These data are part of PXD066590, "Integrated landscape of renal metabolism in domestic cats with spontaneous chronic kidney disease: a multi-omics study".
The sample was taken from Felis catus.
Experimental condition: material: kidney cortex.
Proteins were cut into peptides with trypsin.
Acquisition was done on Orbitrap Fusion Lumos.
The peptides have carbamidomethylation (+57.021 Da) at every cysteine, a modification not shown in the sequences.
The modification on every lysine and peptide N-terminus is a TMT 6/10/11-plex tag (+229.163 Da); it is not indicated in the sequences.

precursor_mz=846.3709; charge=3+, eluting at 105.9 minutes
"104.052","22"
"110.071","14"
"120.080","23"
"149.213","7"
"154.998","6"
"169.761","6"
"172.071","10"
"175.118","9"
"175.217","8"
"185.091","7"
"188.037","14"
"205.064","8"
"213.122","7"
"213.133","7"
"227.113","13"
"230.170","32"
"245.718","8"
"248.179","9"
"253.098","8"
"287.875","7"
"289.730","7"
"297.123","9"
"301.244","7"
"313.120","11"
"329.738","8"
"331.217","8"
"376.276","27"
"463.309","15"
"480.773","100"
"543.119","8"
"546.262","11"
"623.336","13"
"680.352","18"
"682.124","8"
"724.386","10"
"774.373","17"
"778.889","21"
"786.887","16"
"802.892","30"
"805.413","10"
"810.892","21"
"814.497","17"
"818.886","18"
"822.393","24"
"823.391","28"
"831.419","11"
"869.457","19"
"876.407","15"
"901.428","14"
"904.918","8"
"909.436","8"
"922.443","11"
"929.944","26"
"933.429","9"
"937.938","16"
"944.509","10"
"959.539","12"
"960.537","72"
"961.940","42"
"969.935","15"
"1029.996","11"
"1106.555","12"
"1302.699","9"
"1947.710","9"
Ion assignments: 313.120 y2, 960.537 b4, 480.773 b4++, 623.336 b7++, 680.352 b9++, 774.373 b11++, 802.892 b12++, 876.407 b13++, 904.918 b14++, 933.429 b15++, 961.940 b16++, 331.217 a1, 172.071 internal-GGG, 104.052 imm(M), 120.080 imm(F), 230.170 cleaved tag
Best candidate: EEKDPGMGGMGGM(+15.99)GGGMGGGM(+15.99)F (moderate) or EEKDPGMGGMGGM(+15.99)GGGM(+15.99)GGGMF (very low) or EEKDPGMGGM(+15.99)GGMGGGMGGGM(+15.99)F (very low)
Localization is not certain.
Source protein: 60 kDa heat shock protein, mitochondrial (A0ABI7YC12)
Position in protein: 542-563
Neutral mass: 2536.091 Da